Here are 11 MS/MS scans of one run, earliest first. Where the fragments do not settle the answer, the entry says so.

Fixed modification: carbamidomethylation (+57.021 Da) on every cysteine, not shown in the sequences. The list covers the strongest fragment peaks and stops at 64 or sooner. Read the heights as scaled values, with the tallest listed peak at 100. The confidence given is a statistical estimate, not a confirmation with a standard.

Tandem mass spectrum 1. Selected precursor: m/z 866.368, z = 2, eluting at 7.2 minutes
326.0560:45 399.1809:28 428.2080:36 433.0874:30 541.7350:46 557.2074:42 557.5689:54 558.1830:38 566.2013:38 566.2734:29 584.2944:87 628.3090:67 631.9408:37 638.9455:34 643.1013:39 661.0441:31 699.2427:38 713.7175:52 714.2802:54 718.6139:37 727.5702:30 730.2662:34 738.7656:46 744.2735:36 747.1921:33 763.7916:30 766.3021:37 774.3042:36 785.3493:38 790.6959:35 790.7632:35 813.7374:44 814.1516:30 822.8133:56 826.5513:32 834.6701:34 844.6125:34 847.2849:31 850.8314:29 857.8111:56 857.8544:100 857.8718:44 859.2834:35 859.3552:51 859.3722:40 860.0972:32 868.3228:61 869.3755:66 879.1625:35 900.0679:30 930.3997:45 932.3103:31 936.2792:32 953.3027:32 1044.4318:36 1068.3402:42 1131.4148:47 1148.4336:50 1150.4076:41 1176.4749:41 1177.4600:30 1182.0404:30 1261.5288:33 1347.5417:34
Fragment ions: y5 584.29, y7 859.36, y8 930.40, y9 1044.43, y12 1347.54, y14++ 774.30, b11 1148.43, y13-NH3++ 730.27, b11-NH3 1131.41, precursor-NH3++ 857.87
Matches:
1. IAAESSENADCPENPK, probability 0.90
Elemental formula: C69H110N20O30S | Matched intensity: 18%

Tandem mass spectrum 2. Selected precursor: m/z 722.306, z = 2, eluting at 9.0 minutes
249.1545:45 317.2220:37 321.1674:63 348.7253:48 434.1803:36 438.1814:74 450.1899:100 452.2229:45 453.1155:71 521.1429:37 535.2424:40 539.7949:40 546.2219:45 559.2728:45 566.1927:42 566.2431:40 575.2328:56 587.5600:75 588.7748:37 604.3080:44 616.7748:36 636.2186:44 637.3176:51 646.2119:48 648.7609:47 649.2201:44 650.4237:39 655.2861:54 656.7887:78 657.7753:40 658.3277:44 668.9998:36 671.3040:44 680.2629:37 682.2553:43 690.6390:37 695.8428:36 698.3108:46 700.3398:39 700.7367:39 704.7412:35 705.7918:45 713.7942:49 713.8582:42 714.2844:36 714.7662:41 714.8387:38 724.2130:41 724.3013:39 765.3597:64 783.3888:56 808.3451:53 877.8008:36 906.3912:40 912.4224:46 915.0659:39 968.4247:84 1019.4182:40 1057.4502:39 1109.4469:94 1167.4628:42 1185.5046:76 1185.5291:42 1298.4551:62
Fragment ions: y10++ 535.24, y12++ 656.79, b6 680.26, b10 1109.45, b10-H2O++ 546.22, precursor-NH3++ 713.79
Matches:
1. MQDTGFKGEDMGK, probability 0.60
2. NDRLNSM(+15.99)NFCR picked at isotope +1, probability 0.05
The fragments do not clearly separate these candidates.

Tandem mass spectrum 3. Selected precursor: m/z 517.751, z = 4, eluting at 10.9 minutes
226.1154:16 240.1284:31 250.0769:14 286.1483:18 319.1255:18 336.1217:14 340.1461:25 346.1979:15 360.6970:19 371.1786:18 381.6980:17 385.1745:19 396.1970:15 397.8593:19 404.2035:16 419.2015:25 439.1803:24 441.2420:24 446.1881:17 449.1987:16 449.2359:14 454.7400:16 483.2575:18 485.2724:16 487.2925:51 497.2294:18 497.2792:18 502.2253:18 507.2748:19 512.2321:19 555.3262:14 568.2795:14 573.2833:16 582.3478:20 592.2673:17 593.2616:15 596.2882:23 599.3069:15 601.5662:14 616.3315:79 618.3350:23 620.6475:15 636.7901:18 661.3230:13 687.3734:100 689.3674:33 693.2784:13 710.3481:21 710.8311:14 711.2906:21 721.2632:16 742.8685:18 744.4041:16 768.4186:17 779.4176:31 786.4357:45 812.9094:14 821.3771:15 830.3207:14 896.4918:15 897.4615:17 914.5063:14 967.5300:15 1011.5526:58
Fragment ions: y4 487.29, y5 616.33, y6 687.37, y7 786.44, y8 914.51, y9 1011.55, y2-NH3 286.15, y5-NH3 599.31, y7-H2O 768.42, y8-H2O 896.49, y8-NH3 897.46, y8-NH3++ 449.24, y9-H2O++ 497.28, b5-CH4SO 512.23
Matches:
1. AM(+15.99)EVESHEKPQVAEALQR, probability 0.90
Elemental formula: C86H142N26O31S | Matched intensity: 34%

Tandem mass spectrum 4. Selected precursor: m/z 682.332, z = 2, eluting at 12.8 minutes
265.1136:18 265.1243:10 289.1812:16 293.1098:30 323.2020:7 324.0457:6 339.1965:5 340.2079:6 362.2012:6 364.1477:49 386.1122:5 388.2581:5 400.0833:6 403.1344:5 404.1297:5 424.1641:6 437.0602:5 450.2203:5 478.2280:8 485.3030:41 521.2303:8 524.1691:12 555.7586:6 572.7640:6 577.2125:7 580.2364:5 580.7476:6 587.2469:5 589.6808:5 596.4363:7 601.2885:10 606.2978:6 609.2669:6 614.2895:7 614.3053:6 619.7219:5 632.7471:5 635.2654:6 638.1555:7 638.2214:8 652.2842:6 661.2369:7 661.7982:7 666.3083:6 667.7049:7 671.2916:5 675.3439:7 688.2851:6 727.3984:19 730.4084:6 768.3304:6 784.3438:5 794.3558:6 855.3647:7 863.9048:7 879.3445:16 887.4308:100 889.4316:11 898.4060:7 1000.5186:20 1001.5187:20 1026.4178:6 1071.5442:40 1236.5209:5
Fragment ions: y3 289.18, y4 388.26, y5 485.30, y7 727.40, y8 887.43, y9 1000.52, y10 1071.54, b2 293.11, b3 364.15, b7 879.34, a2 265.11, int PVAA 339.20, int CNQ 403.13, y9 13C 1001.52
Matches:
1. YEAICNQPVAAK, probability 0.99
Elemental formula: C59H94N16O19S | Matched intensity: 54%

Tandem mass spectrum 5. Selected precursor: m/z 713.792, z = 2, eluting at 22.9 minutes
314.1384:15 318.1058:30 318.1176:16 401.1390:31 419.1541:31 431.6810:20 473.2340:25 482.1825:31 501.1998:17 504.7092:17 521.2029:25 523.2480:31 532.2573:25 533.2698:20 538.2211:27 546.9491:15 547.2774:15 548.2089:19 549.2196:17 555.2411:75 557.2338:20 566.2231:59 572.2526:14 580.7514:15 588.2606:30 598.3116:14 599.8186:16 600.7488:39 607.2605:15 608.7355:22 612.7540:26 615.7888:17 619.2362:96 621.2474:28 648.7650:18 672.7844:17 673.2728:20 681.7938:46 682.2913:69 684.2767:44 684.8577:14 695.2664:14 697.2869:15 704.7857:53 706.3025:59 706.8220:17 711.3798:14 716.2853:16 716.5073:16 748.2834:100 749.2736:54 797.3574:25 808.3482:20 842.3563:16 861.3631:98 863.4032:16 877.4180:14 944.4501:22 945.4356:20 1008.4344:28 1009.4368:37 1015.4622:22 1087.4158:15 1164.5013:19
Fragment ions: y3 482.18, y4 619.24, y5 748.28, y6 861.36, y7 1008.43, y7++ 504.71, y8++ 555.24, y9++ 612.75, b3 318.11, b4 419.15, b5 566.22, b7 808.35, y2-NH3 318.12, b4-H2O 401.14, b5-H2O 548.21, precursor-CH4SO++ 681.79, precursor-H2O++ 704.79, precursor-CH4SO++ 13C 682.29
Matches:
1. MADTFLEHM(+15.99)CR, probability 0.99
Elemental formula: C58H91N17O19S3 | Matched intensity: 46%

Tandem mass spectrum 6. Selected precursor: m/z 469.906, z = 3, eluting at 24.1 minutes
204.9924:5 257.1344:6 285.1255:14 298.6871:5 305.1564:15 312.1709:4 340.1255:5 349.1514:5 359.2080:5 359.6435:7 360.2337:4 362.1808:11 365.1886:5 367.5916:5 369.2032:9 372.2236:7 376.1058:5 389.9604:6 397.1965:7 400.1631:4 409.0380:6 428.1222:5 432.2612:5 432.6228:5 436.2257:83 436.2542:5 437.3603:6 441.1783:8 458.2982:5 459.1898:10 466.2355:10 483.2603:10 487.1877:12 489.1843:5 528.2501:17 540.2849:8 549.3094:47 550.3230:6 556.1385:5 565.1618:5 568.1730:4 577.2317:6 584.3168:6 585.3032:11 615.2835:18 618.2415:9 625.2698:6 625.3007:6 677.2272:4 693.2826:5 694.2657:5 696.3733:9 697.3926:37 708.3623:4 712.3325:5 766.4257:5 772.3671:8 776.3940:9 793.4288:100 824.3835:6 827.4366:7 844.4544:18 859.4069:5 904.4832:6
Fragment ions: y4 436.23, y5 549.31, y6 696.37, y7 793.43, b4 487.19, b5 615.28, b6 712.33, b7 859.41, y2-NH3 305.16, y3-NH3 362.18, y7-NH3 776.39, int DFHK 528.25
Matches:
1. SDFHKPFLGGFR, probability 0.90
Elemental formula: C67H94N18O16 | Matched intensity: 48%

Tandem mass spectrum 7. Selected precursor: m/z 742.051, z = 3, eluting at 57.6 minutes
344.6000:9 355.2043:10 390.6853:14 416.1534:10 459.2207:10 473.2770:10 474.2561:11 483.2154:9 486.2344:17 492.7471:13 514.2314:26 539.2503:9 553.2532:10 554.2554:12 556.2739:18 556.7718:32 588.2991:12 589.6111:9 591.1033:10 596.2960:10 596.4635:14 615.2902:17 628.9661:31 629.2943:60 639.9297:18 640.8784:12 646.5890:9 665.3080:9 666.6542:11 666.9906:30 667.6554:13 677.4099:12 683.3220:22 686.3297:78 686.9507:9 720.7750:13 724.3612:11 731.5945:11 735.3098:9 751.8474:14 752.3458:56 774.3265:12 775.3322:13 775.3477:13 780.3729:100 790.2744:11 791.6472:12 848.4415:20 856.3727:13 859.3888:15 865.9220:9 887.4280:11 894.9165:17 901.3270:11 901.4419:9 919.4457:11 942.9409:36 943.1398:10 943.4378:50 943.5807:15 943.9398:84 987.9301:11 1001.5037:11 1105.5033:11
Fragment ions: y6 683.32, y7 780.37, y7++ 390.69, y8++ 459.22, y10++ 556.27, y12++ 686.33, y13++ 751.85, y17++ 942.94, y17+++ 628.97, y18+++ 666.65, y11-NH3++ 629.29, int PADVM 514.23, y17++ 13C 943.44, y17++ 13C2 943.94
Matches:
1. ILLPADVMPYPPHPPCPPGR, probability 0.90
Elemental formula: C103H158N26O25S2 | Matched intensity: 45%

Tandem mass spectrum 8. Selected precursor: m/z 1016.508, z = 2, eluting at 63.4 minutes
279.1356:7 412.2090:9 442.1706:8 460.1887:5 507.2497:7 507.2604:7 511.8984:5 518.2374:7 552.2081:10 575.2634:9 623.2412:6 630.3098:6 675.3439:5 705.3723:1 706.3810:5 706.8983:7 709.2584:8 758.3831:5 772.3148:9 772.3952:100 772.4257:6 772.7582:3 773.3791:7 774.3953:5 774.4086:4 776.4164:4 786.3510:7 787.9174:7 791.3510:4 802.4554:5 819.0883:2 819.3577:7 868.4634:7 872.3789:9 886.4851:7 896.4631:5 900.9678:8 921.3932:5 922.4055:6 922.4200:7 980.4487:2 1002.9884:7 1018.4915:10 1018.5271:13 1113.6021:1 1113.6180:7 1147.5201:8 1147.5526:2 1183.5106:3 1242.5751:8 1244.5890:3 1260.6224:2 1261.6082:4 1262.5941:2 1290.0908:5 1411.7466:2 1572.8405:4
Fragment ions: y4 507.26, y6 675.34, y7 772.40, y14 1572.84, y16++ 900.97, b4 460.19, b5 623.24, b7 819.36, b10 1147.55, b11 1260.62, y8-NH3 868.46, b4-H2O 442.17, int CLDY 552.21
Matches:
1. ACLDYPVTNILPPASLCK, probability 0.90
Elemental formula: C90H146N22O27S2 | Matched intensity: 40%

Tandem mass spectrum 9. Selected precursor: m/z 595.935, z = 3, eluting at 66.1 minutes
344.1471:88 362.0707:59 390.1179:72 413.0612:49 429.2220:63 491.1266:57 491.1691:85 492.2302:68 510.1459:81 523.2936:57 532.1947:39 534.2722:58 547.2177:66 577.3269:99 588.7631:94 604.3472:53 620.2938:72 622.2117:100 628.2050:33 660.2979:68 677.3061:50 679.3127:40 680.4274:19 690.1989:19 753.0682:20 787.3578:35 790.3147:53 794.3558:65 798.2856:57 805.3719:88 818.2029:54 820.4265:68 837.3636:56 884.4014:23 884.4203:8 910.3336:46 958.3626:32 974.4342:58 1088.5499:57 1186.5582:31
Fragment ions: y3 492.23, y4 620.29, y5 677.31, y6 805.37, b3 344.15, b4 491.17, b5 622.21, y5-NH3 660.30
Matches:
1. IDDM(+15.99)MFVLQGQWMR, probability 0.55
2. IDDMM(+15.99)FVLQGQWMR, probability 0.35
The site of the modification is ambiguous.

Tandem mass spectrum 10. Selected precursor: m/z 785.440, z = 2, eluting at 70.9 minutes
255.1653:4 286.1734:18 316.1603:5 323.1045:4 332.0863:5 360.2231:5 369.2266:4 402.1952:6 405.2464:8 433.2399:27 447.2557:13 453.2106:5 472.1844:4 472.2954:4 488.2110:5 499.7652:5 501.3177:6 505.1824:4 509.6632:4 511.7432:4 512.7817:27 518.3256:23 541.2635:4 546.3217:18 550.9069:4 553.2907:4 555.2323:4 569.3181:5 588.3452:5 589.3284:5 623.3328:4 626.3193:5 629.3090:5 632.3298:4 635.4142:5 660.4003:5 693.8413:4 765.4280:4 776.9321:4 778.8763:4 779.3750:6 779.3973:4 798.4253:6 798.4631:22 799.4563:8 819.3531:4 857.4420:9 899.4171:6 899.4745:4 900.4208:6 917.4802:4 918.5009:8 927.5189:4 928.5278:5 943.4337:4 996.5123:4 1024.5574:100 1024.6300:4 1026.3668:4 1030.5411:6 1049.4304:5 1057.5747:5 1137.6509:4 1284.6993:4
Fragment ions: y7 798.46, y9 1024.56, y9++ 512.78, y10 1137.65, y10++ 569.32, y11 1284.70, b3 286.17, b4 433.24, b5 546.32, a4 405.25, a5 518.33, precursor-NH3++ 776.93, int VFL 360.22, int PLLND 553.29
Matches:
1. SVVFLPEPLLNDVK, probability 0.90
Elemental formula: C74H120N16O21 | Matched intensity: 51%

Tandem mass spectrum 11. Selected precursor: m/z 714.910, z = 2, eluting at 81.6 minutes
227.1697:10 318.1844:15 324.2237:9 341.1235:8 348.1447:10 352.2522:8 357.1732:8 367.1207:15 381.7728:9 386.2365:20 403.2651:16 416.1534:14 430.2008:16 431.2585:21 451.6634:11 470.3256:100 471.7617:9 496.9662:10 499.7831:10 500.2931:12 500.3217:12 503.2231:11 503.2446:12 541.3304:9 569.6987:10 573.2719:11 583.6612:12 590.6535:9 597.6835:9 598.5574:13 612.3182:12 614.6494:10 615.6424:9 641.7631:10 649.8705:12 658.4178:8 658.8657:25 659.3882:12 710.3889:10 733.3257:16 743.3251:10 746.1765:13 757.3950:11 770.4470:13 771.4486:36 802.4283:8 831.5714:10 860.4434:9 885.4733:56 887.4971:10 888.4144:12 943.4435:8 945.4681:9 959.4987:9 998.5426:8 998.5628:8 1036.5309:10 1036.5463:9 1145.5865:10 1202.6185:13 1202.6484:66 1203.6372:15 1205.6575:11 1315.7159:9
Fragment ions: y4 470.33, y6 770.45, y7 885.47, y8 998.56, y8++ 499.78, y10 1202.65, y11 1315.72, b2 227.17, b4 431.26, b6 659.39, b8 959.50, y11-NH3++ 649.87, a4 403.27, int PLL 324.22, int DNW 416.15
Matches:
1. IIGFLDNWPLLK, probability 0.99
Elemental formula: C71H109N15O16 | Matched intensity: 39%

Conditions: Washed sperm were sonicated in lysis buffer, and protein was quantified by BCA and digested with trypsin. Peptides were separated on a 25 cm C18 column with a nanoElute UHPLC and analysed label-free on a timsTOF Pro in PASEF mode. The sample: organism: Macaca fascicularis; material: sperm. Proteins were digested with trypsin. The instrument was timsTOF Pro.